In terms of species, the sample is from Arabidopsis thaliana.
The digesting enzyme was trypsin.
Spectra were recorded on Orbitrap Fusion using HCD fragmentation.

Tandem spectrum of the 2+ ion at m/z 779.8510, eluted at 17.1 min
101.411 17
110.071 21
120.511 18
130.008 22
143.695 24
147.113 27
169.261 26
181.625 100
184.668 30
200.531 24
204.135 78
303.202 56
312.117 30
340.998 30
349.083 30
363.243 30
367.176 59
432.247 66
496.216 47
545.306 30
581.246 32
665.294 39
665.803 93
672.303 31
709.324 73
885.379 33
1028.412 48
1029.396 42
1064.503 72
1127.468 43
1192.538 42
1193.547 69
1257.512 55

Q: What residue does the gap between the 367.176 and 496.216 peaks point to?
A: Observed 129.040, residue mass 129.043, matched to glutamate (E).

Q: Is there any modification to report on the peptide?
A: Negative.

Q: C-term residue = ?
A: K, that is, lysine.

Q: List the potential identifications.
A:
#1 AASHEDSGESGVEVGK	secure

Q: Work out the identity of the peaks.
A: y2 (204.135); y4 (432.247); b4 (367.176); y3 (303.202); b11 (1028.412); b5 (496.216); b12 (1127.468); y12 (1192.538); y13++ (665.294); y1 (147.113); imm. H (110.071)

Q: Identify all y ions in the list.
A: y1, y2, y3, y4, y12 and y13.

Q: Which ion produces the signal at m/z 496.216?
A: The peak at m/z 496.216 comes from b5, that is, the first 5 residues (AASHE), charge 1+.

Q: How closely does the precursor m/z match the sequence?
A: Taking 779.8526 as the calculated m/z, the error equals -2.1 ppm.